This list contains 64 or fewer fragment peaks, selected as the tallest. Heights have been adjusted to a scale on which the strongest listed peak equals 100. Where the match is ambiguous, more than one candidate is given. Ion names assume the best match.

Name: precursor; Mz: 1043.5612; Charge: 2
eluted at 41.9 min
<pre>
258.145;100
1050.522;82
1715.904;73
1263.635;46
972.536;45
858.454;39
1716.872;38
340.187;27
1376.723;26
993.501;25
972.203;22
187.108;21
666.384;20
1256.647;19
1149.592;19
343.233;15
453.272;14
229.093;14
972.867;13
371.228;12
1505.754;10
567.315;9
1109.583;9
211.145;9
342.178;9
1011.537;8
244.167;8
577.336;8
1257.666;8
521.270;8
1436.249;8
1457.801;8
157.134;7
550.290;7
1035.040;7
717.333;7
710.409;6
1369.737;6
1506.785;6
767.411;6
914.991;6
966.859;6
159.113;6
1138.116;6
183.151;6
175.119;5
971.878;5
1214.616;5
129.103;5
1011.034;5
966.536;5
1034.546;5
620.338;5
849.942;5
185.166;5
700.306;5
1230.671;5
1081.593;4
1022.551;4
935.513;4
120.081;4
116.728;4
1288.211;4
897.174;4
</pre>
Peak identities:
175.119 y1 +R
521.270 y5
620.338 y6 +V
767.411 y7 +F
993.501 y9 +PE
1050.522 y10 +G
1149.592 y11 +V
1263.635 y12 +N
1376.723 y13 +I
1505.754 y14 +E
1715.904 y16 +PL
858.454 y16++
914.991 y17++ +I
187.108 b2 +SV
258.145 b3 +A
371.228 b4 +I
710.409 b7 +PLE
849.942 y16-NH3++
159.113 a2
343.233 a4
183.151 internal-IP-CO
211.145 internal-IP
340.187 internal-PLE
453.272 internal-IPLE
567.315 internal-PLEIN
666.384 internal-PLEINV
120.081 immonium F
Peptide: SVAIPLEINVGPEFVTGSTR
Probability: 99%
PTMs: none; Formula: C93H152N24O30; Calculated mass: 2085.1106 Da; Mass error: -1.3 ppm; Explained intensity: 64%; Cleavages seen: 13 of 19; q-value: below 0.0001; Protein match: Sugar isomerase (SIS) (Celly_0745, F0RBW1); Species: Cellulophaga lytica; Observed mass: 2085.108 Da; Stretches of unproven order: S1-V2, P5-L6, P12-E13, T16-T19
Likely interfering peptide: NNINNFIFSSSATVYGLPK (2+, m/z 1043.53): b2 229.093, y2 244.167, b3 342.178, y5 577.336, b6 717.333, y10 1022.551, y11 1109.583, y12 1256.647, y13 1369.737

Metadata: Species in the dataset: Cellulophaga lytica and Pseudosulfitobacter pseudonitzschiae. Digest: trypsin. Fragmentation by HCD; spectra measured on Orbitrap Exploris 480.